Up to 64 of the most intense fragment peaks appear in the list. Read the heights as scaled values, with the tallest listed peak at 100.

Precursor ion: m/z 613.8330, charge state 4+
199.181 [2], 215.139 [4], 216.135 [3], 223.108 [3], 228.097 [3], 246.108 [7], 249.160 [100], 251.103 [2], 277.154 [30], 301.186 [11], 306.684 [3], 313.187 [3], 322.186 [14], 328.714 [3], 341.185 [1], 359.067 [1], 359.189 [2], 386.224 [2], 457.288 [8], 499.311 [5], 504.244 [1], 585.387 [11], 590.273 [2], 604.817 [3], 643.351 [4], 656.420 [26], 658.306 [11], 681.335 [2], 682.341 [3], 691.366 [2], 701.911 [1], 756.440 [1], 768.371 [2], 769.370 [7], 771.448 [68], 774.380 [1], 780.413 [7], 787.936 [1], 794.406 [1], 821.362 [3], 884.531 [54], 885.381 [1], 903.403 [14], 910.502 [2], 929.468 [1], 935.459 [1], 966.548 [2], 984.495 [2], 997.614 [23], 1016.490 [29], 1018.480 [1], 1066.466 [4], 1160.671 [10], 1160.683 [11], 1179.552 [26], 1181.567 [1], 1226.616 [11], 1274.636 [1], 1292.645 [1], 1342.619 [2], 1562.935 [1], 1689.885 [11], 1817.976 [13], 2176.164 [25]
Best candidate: LYSGTIKDGDEIYLIDAKRPGK - confident, 99%
Modifications: none | Calculated monoisotopic mass: 2451.3009 Da | Error: +0.8 ppm | Intensity explained: 75% | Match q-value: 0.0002 | Protein: Elongation factor 2 (fusA, A0A060HQK7) | Taxon: Nitrososphaera viennensis | Measured neutral mass: 2451.303 Da | Order not shown by the fragments: S3-I6, G9-D10, P20-K22
Annotated peaks: a2 = 249.16, y7 = 771.45, y8 = 884.53, b2 = 277.15, y6 = 656.42, b11 = 1179.55, y20 = 2176.16, y9 = 997.61, y16 = 1817.98, y15 = 1689.89, y3 = 301.19, y10 = 1160.68, y5 = 585.39, y4 = 457.29, y21^3+ = 780.41, SGT internal = 246.11, y9^2+ = 499.31, TI internal = 215.14, YS-CO internal = 223.11, y6^2+ = 328.71, SGT-H2O internal = 228.10, YS internal = 251.10, y7^2+ = 386.22, y14^2+ = 787.94, b12 = 1292.65, y12^2+ = 701.91, b5-H2O = 504.24, b12-H2O = 1274.64

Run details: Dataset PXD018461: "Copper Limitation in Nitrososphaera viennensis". Sample from Nitrososphaera viennensis EN76. The sample was digested using trypsin. Measured on Q Exactive Plus. These are deconvoluted peaks, so an ion of higher charge, the precursor included, can appear at its 1+ m/z.